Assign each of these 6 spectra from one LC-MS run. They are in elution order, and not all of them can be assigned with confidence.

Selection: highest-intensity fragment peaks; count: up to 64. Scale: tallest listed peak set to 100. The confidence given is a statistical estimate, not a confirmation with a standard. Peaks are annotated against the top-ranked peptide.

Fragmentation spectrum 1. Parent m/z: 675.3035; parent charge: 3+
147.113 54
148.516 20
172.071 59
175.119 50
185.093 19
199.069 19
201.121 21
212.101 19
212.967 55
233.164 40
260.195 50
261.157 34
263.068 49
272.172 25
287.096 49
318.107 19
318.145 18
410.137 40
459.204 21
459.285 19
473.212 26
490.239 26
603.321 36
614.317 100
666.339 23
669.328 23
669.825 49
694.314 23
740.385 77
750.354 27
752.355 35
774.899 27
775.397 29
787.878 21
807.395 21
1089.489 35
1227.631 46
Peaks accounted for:
mz,ion
614.317,y9^2
740.385,y5
172.071,b2
175.119,y1
287.096,b3
669.825,y10-H2O^2
1227.631,y9
603.321,y4
752.355,y11^2
490.239,y3
473.212,y3-NH3
272.172,y2
787.878,y12^2
212.101,internal PN
Peptide candidates:
  NGDYAM(ox)EPNYLHIW(diox)PR, strong, 90%
Monoisotopic mass: 2022.8894 Da; Share of listed intensity explained: 47%; Cleavages seen: 10 of 15

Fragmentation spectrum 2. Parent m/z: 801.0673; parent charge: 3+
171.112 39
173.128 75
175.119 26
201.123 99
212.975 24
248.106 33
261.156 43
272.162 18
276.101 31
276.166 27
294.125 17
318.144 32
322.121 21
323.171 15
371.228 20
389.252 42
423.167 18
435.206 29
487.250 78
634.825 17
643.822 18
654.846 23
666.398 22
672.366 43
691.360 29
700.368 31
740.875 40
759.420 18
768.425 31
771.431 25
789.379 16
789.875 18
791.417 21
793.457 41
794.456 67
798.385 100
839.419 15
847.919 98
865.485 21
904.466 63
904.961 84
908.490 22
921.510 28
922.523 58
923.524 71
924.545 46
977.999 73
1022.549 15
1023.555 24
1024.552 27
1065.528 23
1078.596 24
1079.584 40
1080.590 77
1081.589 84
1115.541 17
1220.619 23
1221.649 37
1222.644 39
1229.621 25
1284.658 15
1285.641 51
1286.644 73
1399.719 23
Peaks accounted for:
mz,ion
798.385,y15^2
847.919,y16^2
904.961,y17^2 13C
487.250,y4
977.999,y18^2
904.466,y17^2
672.366,y6
261.156,y2
740.875,y14^2
171.112,b2
435.206,internal C(pam)FL
771.431,y7
1078.596,y10
654.846,y12^2
908.490,y8
789.875,y15-NH3^2
272.162,b3
423.167,internal TC(pam)F
1115.541,y20^2
789.379,y15-H2O^2
Peptide candidates:
  GITC(pam)FLVDGDTEGLHVGKPENK selected as M+1, very strong, 99%
Monoisotopic mass: 2399.1791 Da; Share of listed intensity explained: 36%; Cleavages seen: 14 of 21

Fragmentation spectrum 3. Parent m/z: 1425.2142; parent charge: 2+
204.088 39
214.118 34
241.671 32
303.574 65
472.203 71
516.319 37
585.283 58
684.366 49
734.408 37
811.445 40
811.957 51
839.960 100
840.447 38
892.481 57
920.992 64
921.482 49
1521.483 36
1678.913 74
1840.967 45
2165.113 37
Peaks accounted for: none
Peptide candidates: unassigned

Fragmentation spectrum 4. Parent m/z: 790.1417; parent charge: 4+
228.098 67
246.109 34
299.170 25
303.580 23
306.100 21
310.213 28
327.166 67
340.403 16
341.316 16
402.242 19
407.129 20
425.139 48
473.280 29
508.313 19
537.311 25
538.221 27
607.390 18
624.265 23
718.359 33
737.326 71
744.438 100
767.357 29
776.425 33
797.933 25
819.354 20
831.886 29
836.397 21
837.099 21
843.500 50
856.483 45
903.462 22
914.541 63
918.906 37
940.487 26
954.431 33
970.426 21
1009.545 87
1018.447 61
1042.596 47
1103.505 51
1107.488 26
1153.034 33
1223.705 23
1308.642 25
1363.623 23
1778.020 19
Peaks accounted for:
mz,ion
327.166,b4-H2O
228.098,b3-H2O
1018.447,y17^2
1103.505,y19^2
918.906,y14^2
246.109,b3
1153.034,y20^2
954.431,y15^2
718.359,y5
767.357,y12^2
831.886,y13^2
310.213,internal PLV
1107.488,y8
299.170,internal VAQ
1363.623,y10
508.313,internal PTPLV
Peptide candidates:
  SGTVPTPLVVGLGAAC(pam)EVAQQEMEYDHKR selected as M+1, strong, 90%
Monoisotopic mass: 3155.5380 Da; Share of listed intensity explained: 37%; Cleavages seen: 11 of 28

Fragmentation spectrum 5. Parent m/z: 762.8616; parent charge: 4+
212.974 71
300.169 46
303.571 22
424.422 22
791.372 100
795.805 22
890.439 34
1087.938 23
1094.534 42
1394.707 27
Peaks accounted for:
mz,ion
791.372,y6
300.169,b2
1094.534,y9
890.439,y7
Peptide candidates:
  LWYTVDKAPEAWDYSQGFVNEEMIR selected as M+1, weak, 60%
  other, weak, 40%

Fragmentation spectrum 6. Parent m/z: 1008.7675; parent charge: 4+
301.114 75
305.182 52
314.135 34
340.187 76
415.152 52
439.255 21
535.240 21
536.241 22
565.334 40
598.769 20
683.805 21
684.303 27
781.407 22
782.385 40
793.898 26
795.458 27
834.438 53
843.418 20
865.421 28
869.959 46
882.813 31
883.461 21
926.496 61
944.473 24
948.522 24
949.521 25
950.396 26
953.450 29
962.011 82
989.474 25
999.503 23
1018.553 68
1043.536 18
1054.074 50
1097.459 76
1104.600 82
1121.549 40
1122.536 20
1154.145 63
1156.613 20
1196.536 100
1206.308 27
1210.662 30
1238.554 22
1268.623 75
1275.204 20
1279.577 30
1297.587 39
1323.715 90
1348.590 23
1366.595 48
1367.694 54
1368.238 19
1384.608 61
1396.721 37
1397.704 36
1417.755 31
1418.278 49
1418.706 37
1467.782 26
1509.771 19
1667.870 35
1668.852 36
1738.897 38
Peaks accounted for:
mz,ion
1196.536,b11
1323.715,y25^2
1104.600,y21^2
962.011,y18^2
1097.459,b10
340.187,internal PEI
1268.623,y11
301.114,b3
1018.553,y19^2
1154.145,y22^2
926.496,y17^2
1384.608,b13
834.438,y15^2
415.152,b4
305.182,y3
1054.074,y20^2
1366.595,b13-H2O
869.959,y16^2
565.334,y5
1121.549,y10
1297.587,b12
1738.897,y16
1396.721,y12
1667.870,y15
314.135,internal SPE
1417.755,y27^2
882.813,y25^3
1210.662,y23^2
1279.577,b12-H2O
953.450,b18-H2O^2
684.303,b13-NH3^2
950.396,b9
989.474,b19-NH3^2
781.407,y7
683.805,b13-H2O^2
439.255,internal PEIV
1275.204,y24^2
598.769,b11^2
1509.771,y13
Peptide candidates:
  NDANPETHAFVTSPEIVTALAIAGTLKFNPETDFLTGK selected as M+2, very strong, 99%
Monoisotopic mass: 4029.0371 Da; Share of listed intensity explained: 73%; Cleavages seen: 24 of 37

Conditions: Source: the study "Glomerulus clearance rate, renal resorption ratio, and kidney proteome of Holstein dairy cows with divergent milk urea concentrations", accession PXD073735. Source organism: Bos taurus. Sample conditions: strain: German Holstein; material: kidney cortex and medulla; medium: total mixed ration, 15% crude protein. The peptides result from digestion with trypsin. The peptides were measured on Q Exactive HF.